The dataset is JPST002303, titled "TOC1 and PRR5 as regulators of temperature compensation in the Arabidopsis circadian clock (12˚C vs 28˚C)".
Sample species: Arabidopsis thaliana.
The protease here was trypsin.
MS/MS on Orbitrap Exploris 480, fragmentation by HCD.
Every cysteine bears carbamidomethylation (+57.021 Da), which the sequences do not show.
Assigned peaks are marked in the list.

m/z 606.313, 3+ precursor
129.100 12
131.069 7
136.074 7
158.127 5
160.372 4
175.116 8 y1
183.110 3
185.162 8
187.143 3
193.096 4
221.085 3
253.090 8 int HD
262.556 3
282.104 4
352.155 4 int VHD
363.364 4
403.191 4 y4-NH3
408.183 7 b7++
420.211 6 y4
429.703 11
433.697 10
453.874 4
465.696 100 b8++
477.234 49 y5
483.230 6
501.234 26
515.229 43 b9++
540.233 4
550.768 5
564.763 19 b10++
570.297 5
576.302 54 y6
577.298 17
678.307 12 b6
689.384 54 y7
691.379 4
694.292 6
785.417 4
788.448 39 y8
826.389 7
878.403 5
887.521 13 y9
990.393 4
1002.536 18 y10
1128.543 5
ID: M[+15.9949]DKSTVHDVVLVGGSTR
Chance of being right: 0.99
Runners-up: none found
Modifications: oxidation on M1
Molecular formula: C75H129N23O27S
Calculated monoisotopic mass: 1815.9149 Da
Share of listed intensity explained: 70%
Bond coverage: 9 of 16
Residues the ladder does not order: M1-V6, G14-T16